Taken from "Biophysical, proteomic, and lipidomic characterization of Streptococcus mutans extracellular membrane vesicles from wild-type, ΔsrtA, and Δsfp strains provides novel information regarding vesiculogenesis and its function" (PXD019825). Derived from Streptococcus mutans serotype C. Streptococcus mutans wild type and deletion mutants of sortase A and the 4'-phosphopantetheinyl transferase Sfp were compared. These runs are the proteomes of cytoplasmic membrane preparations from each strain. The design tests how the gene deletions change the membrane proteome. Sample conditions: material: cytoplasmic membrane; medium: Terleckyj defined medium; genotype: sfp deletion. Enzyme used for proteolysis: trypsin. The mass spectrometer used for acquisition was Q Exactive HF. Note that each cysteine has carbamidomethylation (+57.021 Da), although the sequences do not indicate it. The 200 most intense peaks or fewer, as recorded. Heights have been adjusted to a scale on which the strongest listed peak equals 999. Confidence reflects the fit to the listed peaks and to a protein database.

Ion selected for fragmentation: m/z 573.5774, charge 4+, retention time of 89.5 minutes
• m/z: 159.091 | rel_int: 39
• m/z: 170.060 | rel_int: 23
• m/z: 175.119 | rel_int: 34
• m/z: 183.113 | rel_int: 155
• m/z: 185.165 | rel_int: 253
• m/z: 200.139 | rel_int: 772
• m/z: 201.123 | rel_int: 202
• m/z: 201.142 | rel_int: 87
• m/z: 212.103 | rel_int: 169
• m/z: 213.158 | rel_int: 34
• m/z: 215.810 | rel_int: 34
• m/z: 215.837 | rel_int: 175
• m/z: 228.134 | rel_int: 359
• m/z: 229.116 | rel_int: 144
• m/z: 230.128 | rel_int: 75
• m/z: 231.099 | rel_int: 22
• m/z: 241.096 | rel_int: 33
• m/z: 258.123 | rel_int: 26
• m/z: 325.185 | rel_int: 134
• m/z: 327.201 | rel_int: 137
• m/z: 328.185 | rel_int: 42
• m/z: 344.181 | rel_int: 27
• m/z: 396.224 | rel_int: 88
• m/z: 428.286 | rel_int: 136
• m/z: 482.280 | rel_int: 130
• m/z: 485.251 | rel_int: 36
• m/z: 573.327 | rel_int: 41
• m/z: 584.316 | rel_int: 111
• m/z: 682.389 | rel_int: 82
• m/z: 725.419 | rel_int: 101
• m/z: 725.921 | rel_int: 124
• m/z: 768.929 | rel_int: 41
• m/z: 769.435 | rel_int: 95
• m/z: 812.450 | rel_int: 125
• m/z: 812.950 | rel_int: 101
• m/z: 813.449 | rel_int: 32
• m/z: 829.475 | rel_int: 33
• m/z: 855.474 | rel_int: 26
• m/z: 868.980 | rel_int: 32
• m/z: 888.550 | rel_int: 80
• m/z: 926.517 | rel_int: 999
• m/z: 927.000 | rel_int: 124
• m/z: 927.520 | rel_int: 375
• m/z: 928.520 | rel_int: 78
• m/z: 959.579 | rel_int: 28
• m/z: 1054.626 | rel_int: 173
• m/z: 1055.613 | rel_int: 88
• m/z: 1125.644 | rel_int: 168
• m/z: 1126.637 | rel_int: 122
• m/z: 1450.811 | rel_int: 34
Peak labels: 175.119 [y1], 482.280 [y4], 682.389 [y6], 829.475 [y7], 926.517 [y8], 1054.626 [y9], 1125.644 [y10], 725.419 [y13²⁺], 768.929 [y14²⁺], 812.450 [y15²⁺], 868.980 [y16²⁺], 228.134 [b2], 327.201 [b3], 200.139 [a2], 183.113 [int(LS-H2O)], 185.165 [int(IV-CO)], 201.123 [int(LS)], 212.103 [int(PN)], 213.158 [int(IV)], 229.116 [int(ID)], 325.185 [int(PNI)], 328.185 [int(VID)], 396.224 [int(PNIA)], 201.142 [a2 M+1], 725.921 [y13²⁺ M+1], 812.950 [y15²⁺ M+1], 813.449 [y15²⁺ M+2], 927.520 [y8 M+1], 928.520 [y8 M+2]
Top hit: NIVIDLSSPNIAKPFSIGHLR
Certainty: secure, 99%
Elemental formula: C104H171N29O29
Monoisotopic mass: 2290.2798 Da
Error: +0.3 ppm
Share of listed intensity explained: 79%
From protein: Arginine--tRNA ligase (argS, Q8DRW2)
Protein positions: 113-133